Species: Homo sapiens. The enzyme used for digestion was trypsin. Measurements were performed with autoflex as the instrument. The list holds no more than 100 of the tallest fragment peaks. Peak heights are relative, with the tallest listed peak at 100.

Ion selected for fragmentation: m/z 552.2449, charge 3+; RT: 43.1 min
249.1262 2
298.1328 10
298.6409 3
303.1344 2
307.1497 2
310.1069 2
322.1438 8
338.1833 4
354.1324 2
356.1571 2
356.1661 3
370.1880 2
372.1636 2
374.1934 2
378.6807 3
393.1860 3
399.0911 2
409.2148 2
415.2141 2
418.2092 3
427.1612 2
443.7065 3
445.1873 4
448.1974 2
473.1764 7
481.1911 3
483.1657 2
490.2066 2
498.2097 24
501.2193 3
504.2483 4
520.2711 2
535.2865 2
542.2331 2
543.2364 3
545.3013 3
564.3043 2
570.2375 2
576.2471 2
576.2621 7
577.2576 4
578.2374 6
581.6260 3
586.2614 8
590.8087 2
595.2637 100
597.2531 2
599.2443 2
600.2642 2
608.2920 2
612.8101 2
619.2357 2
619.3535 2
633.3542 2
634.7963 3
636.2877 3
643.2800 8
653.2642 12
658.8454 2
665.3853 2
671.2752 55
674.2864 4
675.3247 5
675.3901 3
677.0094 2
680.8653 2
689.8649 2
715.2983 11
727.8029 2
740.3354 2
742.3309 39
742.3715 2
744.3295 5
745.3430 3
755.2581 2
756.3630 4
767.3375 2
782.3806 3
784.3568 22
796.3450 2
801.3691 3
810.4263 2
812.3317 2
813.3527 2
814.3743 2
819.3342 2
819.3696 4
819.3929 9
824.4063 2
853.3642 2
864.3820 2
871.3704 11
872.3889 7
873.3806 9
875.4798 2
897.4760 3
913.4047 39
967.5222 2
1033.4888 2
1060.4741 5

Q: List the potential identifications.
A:
  TPHGDYIEFPC(cam)YR	0.99

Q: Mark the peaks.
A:
  298.13 y4++
  338.18 y2
  393.19 b4
  448.20 b8-H2O++
  473.18 int HGDY
  481.19 y3-NH3
  490.21 b5-H2O
  498.21 y3
  578.24 y4-NH3
  595.26 y4
  643.28 a6
  653.26 b6-H2O
  671.28 b6
  742.33 y5
  756.36 a7
  784.36 b7
  853.36 y6-H2O
  871.37 y6
  913.40 b8
  1060.47 b9

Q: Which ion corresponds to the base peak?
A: At m/z 595.2637 the ion is y4, which denotes the last 4 residues (PCYR), charge 1+.

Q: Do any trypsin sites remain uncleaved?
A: Count: 0.

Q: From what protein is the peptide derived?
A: Polyunsaturated fatty acid 5-lipoxygenase (ALOX5, P09917), residues 90 to 102.